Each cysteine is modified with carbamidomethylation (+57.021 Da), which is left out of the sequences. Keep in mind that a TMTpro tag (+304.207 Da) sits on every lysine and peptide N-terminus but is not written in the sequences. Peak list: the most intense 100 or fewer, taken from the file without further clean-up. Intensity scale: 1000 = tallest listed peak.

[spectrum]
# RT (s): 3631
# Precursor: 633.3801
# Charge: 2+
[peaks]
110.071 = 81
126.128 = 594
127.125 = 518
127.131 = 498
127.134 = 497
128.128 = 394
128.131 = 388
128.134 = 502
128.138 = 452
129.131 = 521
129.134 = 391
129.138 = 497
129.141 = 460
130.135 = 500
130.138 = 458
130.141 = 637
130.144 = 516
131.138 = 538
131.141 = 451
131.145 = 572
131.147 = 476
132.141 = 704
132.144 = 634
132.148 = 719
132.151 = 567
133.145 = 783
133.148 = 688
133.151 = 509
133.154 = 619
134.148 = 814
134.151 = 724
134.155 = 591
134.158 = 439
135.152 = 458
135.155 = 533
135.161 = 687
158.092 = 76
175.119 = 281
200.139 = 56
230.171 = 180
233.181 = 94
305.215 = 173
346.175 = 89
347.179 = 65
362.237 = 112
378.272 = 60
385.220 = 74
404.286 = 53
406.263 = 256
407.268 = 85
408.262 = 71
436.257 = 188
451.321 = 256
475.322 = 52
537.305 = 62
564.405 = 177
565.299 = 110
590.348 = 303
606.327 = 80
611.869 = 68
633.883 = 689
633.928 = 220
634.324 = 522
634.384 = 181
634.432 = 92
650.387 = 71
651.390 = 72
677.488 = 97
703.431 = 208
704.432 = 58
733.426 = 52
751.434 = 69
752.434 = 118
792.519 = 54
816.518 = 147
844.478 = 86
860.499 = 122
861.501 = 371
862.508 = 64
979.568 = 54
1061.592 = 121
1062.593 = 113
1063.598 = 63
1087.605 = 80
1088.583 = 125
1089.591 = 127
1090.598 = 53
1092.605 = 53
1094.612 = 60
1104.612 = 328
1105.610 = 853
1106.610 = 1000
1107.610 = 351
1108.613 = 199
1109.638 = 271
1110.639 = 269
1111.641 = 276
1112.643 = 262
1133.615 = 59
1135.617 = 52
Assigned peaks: 175.119 (y1); 860.499 (y7); 406.263 (b1); 650.387 (b3); 751.434 (b4); 158.092 (y1-NH3); 385.220 (y3-NH3); 733.426 (b4-H2O); 475.322 (a2); 305.215 (intact tag); 126.128 (reporter ion); 127.125 (reporter ion); 127.131 (reporter ion); 127.134 (reporter ion); 128.128 (reporter ion); 128.131 (reporter ion); 128.134 (reporter ion); 128.138 (reporter ion); 129.131 (reporter ion); 129.134 (reporter ion); 129.138 (reporter ion); 129.141 (reporter ion); 130.135 (reporter ion); 130.138 (reporter ion); 130.141 (reporter ion); 130.144 (reporter ion); 131.138 (reporter ion); 131.141 (reporter ion); 131.145 (reporter ion); 131.147 (reporter ion); 132.141 (reporter ion); 132.144 (reporter ion); 132.148 (reporter ion); 132.151 (reporter ion); 133.145 (reporter ion); 133.148 (reporter ion); 133.151 (reporter ion); 133.154 (reporter ion); 134.148 (reporter ion); 134.151 (reporter ion); 134.155 (reporter ion); 134.158 (reporter ion); 135.152 (reporter ion); 135.155 (reporter ion); 135.161 (reporter ion); 407.268 (b1 iso1)
Ranked matches: {"TPFTLNLR": 0.90}
Modified residues: only the fixed ones; Formula: C52[13C]7H97N13[15N]2O15; Share of listed intensity explained: 68%; Cleavages seen: 4 of 7; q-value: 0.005; Protein match: USP6 N-terminal-like protein (USP6NL, Q92738); Residues: 276-283; Protein's organism: Homo sapiens; Observed mass: 1264.746 Da; Order not shown by the fragments: P2-F3, L5-L7

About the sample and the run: Sample organism: Homo sapiens. Recorded for this sample: material: cells. Enzyme: trypsin. Frag. method: HCD.